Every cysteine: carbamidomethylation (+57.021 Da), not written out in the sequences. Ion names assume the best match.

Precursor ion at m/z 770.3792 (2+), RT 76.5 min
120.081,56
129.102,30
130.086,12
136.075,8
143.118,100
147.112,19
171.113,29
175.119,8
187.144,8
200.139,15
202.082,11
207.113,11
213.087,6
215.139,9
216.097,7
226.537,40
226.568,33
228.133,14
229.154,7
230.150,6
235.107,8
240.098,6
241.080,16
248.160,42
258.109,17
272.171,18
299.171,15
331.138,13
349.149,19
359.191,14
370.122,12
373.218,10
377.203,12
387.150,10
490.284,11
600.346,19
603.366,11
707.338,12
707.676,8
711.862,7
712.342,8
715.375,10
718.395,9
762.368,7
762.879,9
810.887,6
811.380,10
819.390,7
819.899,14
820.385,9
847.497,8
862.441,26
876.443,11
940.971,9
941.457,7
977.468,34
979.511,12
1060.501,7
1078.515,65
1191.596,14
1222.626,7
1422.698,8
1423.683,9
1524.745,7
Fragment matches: 175.119 (y1 +R), 272.171 (y2 +P), 373.218 (y3 +T), 600.346 (y5 +NL), 715.375 (y6 +D), 862.441 (y7 +F), 977.468 (y8 +D), 1078.515 (y9 +T), 1191.596 (y10 +L), 235.107 (b2 +FS), 349.149 (b3 +N), 1060.501 (y9-H2O), 331.138 (b3-H2O), 207.113 (a2), 120.081 (immonium F)
Sequences that fit:
* FSNLTDFDNLTPR: confident
Elemental formula: C68H102N18O23
Precursor error: +4.8 ppm
Share of listed intensity explained: 31%
Bonds covered: 10 of 12
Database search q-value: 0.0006
Organism: Fervidobacterium pennivorans
Observed mass: 1538.744 Da

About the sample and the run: The biological source of the sample is Fervidobacterium pennivorans DSM 9078. Sample details: strain: DSM 9078; genome: CP003260. The digestion used trypsin. Data acquired on Orbitrap Exploris 480.